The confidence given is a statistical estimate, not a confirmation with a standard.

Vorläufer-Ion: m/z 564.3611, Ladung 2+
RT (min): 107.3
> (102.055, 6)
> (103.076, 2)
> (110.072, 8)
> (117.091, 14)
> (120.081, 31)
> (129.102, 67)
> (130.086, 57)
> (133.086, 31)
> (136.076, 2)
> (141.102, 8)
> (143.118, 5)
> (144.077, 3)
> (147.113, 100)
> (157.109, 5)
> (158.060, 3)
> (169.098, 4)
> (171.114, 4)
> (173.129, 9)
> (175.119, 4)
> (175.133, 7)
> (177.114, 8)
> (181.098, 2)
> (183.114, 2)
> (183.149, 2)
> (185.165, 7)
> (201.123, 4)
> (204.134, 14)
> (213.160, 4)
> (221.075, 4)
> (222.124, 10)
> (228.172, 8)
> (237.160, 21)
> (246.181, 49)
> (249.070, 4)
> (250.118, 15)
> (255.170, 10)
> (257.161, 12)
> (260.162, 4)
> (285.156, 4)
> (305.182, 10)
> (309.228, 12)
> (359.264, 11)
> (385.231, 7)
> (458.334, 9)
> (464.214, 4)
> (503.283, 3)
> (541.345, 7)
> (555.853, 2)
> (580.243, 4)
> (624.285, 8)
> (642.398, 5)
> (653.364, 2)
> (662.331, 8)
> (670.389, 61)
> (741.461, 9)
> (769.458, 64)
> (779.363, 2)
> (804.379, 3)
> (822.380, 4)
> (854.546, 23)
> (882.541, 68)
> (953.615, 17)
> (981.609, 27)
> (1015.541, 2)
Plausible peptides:
  RSLIAEVLVK (prob. 98%)
Theoretical neutral mass: 1126.7074 Da
Share of listed intensity explained: 67%
Cleavages seen: 5 of 9
Organism: Homo sapiens
Measured neutral mass: 1126.708 Da
Peak labels:
m/z 147.113: y1+ +K
m/z 246.181: y2+ +V
m/z 359.264: y3+ +L
m/z 458.334: y4+ +V
m/z 541.345: b5+
m/z 670.389: b6+ +E
m/z 769.458: b7+ +V
m/z 385.231: b7++
m/z 882.541: b8+ +L
m/z 981.609: b9+ +V
m/z 129.102: y1-H2O+
m/z 130.086: y1-NH3+
m/z 228.172: y2-H2O+
m/z 653.364: b6-NH3+
m/z 642.398: a6+
m/z 741.461: a7+
m/z 854.546: a8+
m/z 953.615: a9+
m/z 555.853: prec-NH3++
m/z 173.129: internal SL-CO
m/z 183.114: internal SL-H2O
m/z 185.165: internal VL-CO
m/z 201.123: internal SL
m/z 213.160: internal VL
m/z 102.055: immonium E

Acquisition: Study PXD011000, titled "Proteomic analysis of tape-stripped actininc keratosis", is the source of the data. Taxon: Homo sapiens. Recorded for this sample: material: skin stratum corneum (tape strip); clinical group: normal skin. The digest was prepared with trypsin. Spectra were recorded on Q Exactive using HCD fragmentation.